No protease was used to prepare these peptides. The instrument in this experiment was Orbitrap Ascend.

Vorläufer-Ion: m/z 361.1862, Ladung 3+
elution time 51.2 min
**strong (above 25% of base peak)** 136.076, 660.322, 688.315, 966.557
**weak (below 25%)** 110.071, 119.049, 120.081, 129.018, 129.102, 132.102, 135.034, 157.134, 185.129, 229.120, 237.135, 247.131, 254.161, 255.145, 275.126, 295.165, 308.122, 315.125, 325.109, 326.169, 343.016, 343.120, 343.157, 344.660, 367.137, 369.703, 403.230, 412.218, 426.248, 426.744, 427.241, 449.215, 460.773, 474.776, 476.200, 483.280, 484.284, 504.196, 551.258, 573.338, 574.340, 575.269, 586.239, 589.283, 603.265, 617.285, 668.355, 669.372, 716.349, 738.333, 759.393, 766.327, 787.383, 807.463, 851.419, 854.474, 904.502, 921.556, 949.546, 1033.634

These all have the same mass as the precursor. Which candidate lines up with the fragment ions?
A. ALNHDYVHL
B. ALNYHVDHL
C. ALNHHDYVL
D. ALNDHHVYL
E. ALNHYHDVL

D (ALNDHHVYL). b and y ions that find a matching peak: 4 for A, 3 for B, 5 for C, 9 for D and 3 for E.

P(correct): 0.99
Peak annotations: immonium H at 110.071; y1 at 132.102; immonium Y at 136.076; a2 at 157.134; b2 at 185.129; y2 at 295.165; b6^2+ at 344.660; int NDH at 367.137; y7^2+ at 449.215; int NDHH at 504.196; b5 at 551.258; a6 at 660.322; y5 at 668.355; b6 at 688.315; a7 at 759.393; b7 at 787.383